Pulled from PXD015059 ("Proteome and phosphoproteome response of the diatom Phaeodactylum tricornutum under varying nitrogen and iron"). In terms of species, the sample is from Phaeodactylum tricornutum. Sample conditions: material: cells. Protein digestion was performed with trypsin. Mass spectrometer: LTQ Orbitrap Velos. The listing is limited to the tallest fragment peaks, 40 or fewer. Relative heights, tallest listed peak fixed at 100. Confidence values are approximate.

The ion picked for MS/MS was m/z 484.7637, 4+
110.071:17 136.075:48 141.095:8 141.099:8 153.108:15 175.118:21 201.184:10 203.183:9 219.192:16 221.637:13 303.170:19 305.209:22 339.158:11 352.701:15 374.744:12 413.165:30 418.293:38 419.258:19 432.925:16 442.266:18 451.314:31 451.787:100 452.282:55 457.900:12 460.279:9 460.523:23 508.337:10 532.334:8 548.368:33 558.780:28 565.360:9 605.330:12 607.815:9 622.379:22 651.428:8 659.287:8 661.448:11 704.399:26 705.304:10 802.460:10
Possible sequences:
- [iTRAQ8plex]-HYVPAEDPTGGGK[iTRAQ8plex], 99%
Mods: an iTRAQ 8-plex tag on the N-terminus and an iTRAQ 8-plex tag on K13 | Molecular formula: C72[13C]14H134N22[15N]2O26 | Calculated monoisotopic mass: 1935.0311 Da | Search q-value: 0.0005 | Protein's organism: Phaeodactylum tricornutum | Residues the ladder does not order: P4-D7, P8-T9
Fragment ions:
* 451.314 = y1
* 508.337 = y2
* 565.360 = y3
* 622.379 = y4
* 442.266 = b1
* 221.637 = b1++
* 605.330 = b2
* 303.170 = b2++
* 704.399 = b3
* 352.701 = b3++
* 558.780 = b7++
* 802.460 = y6-H2O
* 607.815 = y10-H2O++
* 413.165 = internal PAED
* 110.071 = Imm-H
* 136.075 = Imm-Y
* 305.209 = cleaved tag